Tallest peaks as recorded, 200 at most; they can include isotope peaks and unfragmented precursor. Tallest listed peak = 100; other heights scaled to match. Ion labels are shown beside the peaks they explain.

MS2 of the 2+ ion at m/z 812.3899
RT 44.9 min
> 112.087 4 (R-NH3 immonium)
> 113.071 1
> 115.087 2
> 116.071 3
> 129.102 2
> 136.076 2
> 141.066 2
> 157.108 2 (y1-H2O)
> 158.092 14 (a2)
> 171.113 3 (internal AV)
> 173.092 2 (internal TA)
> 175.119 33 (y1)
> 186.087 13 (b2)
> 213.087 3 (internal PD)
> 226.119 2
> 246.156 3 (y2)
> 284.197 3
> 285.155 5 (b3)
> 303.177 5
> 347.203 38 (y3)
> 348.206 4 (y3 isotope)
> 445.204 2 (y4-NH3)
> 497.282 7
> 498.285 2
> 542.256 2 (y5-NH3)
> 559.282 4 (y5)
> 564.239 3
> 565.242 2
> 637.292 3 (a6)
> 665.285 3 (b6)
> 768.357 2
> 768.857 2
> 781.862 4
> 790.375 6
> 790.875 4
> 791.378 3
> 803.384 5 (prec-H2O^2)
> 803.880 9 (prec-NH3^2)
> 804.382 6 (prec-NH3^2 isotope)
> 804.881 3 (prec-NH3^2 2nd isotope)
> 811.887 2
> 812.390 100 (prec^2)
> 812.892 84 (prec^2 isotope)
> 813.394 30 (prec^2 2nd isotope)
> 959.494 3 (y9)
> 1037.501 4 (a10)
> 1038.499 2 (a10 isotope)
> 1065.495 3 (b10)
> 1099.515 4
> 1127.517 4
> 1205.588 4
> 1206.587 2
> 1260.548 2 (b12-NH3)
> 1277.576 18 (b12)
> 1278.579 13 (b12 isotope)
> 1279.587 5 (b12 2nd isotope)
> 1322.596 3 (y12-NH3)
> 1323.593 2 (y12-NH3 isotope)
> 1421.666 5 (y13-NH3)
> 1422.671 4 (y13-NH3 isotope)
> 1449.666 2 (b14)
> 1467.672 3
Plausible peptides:
1) NAVTQEFGPVPDTAR + a sodium ion in place of a proton (+21.982 Da) (site open), 90%
Source protein: Aconitate hydratase, mitochondrial (Aco2, Q99KI0) | Residues: 634-648 | Species: Mus musculus

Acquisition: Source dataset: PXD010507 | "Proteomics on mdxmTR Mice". The sample was obtained from Mus musculus. Muscle homogenised in ammonium bicarbonate, desalted, RapiGest denaturation, TCEP reduction, iodoacetamide alkylation, overnight trypsin digestion; nano-LC (Ultimate 3000, 120 min) on Q Exactive, DDA top-10, HCD NCE 30. Sample conditions: strain: mdxmTR; material: skeletal muscle. enzyme=trypsin. Measurements were performed with Q Exactive as the instrument.